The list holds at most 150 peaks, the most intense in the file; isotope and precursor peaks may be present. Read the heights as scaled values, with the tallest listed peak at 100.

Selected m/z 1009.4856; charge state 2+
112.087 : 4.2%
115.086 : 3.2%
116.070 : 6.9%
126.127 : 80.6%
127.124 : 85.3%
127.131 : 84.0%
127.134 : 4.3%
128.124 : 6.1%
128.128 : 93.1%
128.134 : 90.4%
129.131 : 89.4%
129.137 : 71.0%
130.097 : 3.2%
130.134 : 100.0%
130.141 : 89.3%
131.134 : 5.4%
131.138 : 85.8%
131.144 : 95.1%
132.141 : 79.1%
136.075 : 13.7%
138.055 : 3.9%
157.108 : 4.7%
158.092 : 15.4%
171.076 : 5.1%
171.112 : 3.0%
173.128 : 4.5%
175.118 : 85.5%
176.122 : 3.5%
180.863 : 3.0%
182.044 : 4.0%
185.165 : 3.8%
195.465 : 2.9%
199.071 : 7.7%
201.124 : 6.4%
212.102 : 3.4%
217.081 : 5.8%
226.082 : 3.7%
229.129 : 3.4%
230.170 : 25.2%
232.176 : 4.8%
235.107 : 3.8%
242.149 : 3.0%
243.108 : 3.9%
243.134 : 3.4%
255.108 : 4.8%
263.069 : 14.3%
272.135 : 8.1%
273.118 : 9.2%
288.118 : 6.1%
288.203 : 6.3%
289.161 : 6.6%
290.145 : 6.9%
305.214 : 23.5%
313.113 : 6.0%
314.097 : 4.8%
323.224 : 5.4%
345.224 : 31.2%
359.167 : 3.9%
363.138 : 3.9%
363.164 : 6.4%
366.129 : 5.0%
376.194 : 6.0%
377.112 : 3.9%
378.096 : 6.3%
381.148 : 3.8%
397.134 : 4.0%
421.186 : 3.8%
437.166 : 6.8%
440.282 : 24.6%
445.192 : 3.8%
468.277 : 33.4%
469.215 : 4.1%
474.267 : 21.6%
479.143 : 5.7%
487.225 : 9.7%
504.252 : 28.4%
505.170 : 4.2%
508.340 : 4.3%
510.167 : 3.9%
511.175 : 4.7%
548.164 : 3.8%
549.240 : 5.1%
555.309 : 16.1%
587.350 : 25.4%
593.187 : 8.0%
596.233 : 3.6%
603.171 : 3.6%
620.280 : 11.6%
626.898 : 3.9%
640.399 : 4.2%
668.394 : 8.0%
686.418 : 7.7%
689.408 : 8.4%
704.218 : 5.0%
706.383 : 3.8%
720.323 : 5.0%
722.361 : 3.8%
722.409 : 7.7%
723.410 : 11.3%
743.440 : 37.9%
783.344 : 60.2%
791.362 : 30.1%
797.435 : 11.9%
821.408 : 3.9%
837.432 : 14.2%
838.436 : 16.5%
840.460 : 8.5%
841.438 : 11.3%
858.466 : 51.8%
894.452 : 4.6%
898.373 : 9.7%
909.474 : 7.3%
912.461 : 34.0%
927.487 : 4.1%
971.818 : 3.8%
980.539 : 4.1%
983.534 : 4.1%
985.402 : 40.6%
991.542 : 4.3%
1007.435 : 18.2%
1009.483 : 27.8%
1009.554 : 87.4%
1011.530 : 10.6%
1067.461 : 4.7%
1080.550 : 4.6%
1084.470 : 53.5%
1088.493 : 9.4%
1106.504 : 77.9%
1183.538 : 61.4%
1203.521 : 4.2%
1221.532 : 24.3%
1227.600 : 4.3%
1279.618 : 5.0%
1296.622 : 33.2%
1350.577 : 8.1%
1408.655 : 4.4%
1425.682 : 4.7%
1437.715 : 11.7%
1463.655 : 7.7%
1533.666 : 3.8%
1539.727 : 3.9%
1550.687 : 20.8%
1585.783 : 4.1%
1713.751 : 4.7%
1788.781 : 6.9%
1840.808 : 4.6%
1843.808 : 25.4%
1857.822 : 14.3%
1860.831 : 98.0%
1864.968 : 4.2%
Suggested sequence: (+304.21)-YSLEDVSEASEQSNR (0.99)
Modifications: a TMTpro tag on the N-terminus | Theoretical neutral mass: 2016.9561 Da | Share of listed intensity explained: 60% | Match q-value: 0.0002 | Source protein: U5 small nuclear ribonucleoprotein TSSC4 (Tssc4, Q9JHE7) | Precursor neutral mass: 2016.957 Da
Labelled peaks:
- y1, 175.118
- y2, 289.161
- y3, 376.194
- y4, 504.252
- y6, 720.323
- y7, 791.362
- y9, 1007.435
- y10, 1106.504
- y11, 1221.532
- y12, 1350.577
- y13, 1463.655
- y14, 1550.687
- b1, 468.277
- b2, 555.309
- b3, 668.394
- b4, 797.435
- b5, 912.461
- b6, 1011.530
- b8, 1227.600
- y1-H2O, 157.108
- y1-NH3, 158.092
- y2-NH3, 272.135
- y3-NH3, 359.167
- y4-NH3, 487.225
- y10-H2O, 1088.493
- y11-H2O, 1203.521
- y14-NH3, 1533.666
- b5-H2O, 894.452
- b7-H2O, 1080.550
- a1, 440.282
- a3, 640.399
- a6, 983.534
- p++, 1009.483
- internal SEA, 288.118
- internal SLED, 445.192
- imm(R-NH3), 112.087
- imm(Y), 136.075
- intact tag, 305.214
- reporter, 126.127
- reporter, 127.124
- reporter, 127.131
- reporter, 127.134
- reporter, 128.124
- reporter, 128.128
- reporter, 128.134
- reporter, 129.131
- reporter, 129.137
- reporter, 130.134
- reporter, 130.141
- reporter, 131.134
- reporter, 131.138
- reporter, 131.144
- reporter, 132.141
- y1 M+1, 176.122

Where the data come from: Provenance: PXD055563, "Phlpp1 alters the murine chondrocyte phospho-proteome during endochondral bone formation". The biological source of the sample is Mus musculus. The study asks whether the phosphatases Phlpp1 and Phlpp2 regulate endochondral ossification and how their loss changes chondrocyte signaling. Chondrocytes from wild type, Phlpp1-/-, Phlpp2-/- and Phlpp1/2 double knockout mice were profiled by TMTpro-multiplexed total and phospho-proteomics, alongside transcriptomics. Sample conditions: material: chondrocytes; extract: total protein (unenriched); fraction: 01. The digestion used trypsin. Which instrument? Orbitrap Fusion Lumos.